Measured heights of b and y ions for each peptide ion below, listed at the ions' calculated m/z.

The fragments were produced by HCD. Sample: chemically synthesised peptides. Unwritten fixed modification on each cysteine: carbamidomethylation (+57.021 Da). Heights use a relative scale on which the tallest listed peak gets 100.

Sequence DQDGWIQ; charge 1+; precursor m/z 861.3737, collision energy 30
147.076;75 [y1]
244.093;53 [b2]
260.160;72 [y2]
416.141;86 [b4]
446.240;8 [y3]
602.221;100 [b5]
715.305;20 [b6]

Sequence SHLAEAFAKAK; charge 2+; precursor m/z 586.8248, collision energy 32
147.113;12 [y1]
218.150;9 [y2]
225.098;100 [b2]
338.182;41 [b3]
346.245;8 [y3]
409.219;9 [b4]
417.282;8 [y4]
474.779;1 [y9^2+]
513.772;5 [b10^2+]
538.262;6 [b5]
543.309;13 [y10^2+]
564.350;5 [y5]
609.299;10 [b6]
635.388;10 [y6]
756.367;6 [b7]
764.430;12 [y7]
827.405;8 [b8]
835.467;44 [y8]
948.551;50 [y9]
955.500;2 [b9]
1026.537;4 [b10]

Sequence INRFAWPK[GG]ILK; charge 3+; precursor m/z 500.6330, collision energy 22
147.113;7 [y1]
228.134;2 [b2]
260.197;3 [y2]
301.674;2 [b5^2+]
356.739;65 [y5^2+]
373.281;5 [y3]
384.235;1 [b3]
394.714;46 [b6^2+]
443.240;3 [b7^2+]
449.779;9 [y6^2+]
531.304;2 [b4]
564.309;5 [b8^2+]
602.341;32 [b5]
615.419;9 [y4]
620.851;4 [b9^2+]
636.882;6 [y9^2+]
677.393;6 [b10^2+]
693.904;26 [y10^2+]
712.472;100 [y5]
788.420;43 [b6]
898.551;5 [y6]

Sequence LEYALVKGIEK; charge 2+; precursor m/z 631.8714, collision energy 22
147.113;14 [y1]
243.134;43 [b2]
276.155;5 [y2]
406.197;8 [b3]
446.261;18 [y4]
477.234;18 [b4]
510.808;100 [y9^2+]
574.356;20 [y5]
575.329;16 [y10^2+]
590.318;7 [b5]
673.424;25 [y6]
689.387;11 [b6]
786.508;24 [y7]
857.545;32 [y8]
987.587;6 [b9]
1020.609;45 [y9]
1116.630;25 [b10]

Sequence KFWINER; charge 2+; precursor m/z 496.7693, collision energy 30
175.119;10 [y1]
276.171;8 [b2]
304.162;2 [y2]
418.204;10 [y3]
462.250;3 [b3]
531.289;25 [y4]
575.334;1 [b4]
717.368;100 [y5]
864.436;89 [y6]